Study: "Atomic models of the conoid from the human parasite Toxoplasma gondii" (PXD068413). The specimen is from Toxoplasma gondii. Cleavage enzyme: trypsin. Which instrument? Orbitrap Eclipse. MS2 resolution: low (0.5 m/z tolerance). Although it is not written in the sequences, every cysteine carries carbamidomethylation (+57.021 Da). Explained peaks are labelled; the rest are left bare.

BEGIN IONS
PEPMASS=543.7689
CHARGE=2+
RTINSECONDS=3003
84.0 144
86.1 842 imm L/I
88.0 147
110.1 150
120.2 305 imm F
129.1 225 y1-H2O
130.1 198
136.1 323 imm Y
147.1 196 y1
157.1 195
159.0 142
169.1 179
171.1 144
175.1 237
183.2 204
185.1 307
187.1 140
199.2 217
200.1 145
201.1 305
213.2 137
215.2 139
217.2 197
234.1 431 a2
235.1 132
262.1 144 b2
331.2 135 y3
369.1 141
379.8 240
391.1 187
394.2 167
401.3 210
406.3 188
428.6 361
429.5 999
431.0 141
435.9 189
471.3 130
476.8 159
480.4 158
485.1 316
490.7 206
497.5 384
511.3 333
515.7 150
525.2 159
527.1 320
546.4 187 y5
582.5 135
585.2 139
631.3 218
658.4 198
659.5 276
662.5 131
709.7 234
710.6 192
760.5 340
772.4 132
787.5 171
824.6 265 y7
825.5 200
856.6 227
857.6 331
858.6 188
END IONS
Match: NFDYSQLAK with an M+1 precursor
Estimated probability: 75%
Not ruled out: QADGGETPRR (confidence 20%)
More than one peptide fits the precursor and some of the fragments.
Neutral mass: 1085.523 Da (M+1 peak)